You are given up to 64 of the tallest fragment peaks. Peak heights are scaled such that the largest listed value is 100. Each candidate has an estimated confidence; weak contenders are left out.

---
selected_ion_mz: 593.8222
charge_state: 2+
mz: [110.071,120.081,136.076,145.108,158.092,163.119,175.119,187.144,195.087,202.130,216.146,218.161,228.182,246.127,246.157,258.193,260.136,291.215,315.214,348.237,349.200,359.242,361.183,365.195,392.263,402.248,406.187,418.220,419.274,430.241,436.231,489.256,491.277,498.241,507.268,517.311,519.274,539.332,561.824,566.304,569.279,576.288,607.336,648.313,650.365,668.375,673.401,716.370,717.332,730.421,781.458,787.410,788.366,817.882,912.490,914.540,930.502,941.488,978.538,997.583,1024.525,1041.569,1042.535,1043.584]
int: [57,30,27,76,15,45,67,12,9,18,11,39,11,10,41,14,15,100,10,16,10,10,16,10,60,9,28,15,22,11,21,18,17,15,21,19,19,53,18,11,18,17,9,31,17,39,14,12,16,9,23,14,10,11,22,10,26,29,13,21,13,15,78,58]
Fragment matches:
* 120.081 = imm. F
* 145.108 = tag ion
* 218.161 = a1
* 246.157 = b1
* 291.215 = y1
* 392.263 = y2
* 406.187 = b2
* 491.277 = a3
* 519.274 = b3
* 539.332 = y3
* 648.313 = b4
* 650.365 = y4-18
* 668.375 = y4
* 781.458 = y5
* 941.488 = y6
Proposed peptides:
- [+144.1021]-TC[+57.0215]LEFTK[+144.1021] (confident)
Mods: an iTRAQ 4-plex tag on the N-terminus, carbamidomethylation on C2 and an iTRAQ 4-plex tag on K7
Mass error: -0.7 ppm
Share of listed intensity explained: 39%
Cleavages seen: 6 of 6
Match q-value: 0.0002
Protein match: Lipase member H (Lipi, F6YQT7)
Order not shown by the fragments: none

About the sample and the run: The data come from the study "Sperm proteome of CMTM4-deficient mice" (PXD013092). The sample was taken from Mus musculus. The sample: material: sperm; itraq mix: Cmtm4 knockout and wild type. Proteins were cut into peptides with trypsin. Instrument used: Q Exactive.